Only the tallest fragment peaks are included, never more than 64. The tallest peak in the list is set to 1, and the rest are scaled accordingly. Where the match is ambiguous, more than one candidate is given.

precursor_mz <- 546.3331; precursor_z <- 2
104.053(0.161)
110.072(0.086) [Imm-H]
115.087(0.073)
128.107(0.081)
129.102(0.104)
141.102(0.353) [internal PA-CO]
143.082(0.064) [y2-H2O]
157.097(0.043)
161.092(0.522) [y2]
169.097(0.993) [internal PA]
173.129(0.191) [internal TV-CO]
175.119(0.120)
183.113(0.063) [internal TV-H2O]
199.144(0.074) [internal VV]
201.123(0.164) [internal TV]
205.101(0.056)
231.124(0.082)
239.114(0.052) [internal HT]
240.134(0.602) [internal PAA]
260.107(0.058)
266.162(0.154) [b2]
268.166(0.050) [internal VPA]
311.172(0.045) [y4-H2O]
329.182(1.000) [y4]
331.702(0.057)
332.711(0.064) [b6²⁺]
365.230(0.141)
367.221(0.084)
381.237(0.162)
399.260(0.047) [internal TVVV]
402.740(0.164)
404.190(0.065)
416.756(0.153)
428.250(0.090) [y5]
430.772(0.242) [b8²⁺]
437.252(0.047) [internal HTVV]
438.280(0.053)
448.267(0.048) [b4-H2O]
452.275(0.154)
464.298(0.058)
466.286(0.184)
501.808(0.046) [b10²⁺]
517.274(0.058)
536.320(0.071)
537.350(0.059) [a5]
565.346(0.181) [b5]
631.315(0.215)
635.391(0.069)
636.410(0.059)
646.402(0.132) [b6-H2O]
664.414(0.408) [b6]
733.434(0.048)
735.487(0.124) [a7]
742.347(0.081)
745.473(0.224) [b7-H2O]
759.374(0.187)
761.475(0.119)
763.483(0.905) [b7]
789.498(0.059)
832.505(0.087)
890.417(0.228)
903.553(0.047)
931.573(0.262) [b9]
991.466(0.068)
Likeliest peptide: KHTVVVVPAAA
Match confidence: firm, 99%
PTMs: none
Formula: C50H86N14O13
Intensity explained: 68%
Bond coverage: 7 of 10
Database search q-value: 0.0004
Observed mass: 1090.652 Da

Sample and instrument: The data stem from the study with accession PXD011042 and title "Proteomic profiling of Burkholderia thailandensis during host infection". Species in the dataset: Homo sapiens and Burkholderia thailandensis. Click reaction with biotin-alkyne and streptavidin enrichment; short SDS-PAGE lane cut into 10 bands, in-gel trypsin digestion; nanoLC C18 coupled to Q Exactive, data-dependent top-15, label-free spectral counting. Sample details: extract: total lysate (input); fraction: gel band 10. The proteins were cleaved with trypsin. Which instrument? Q Exactive.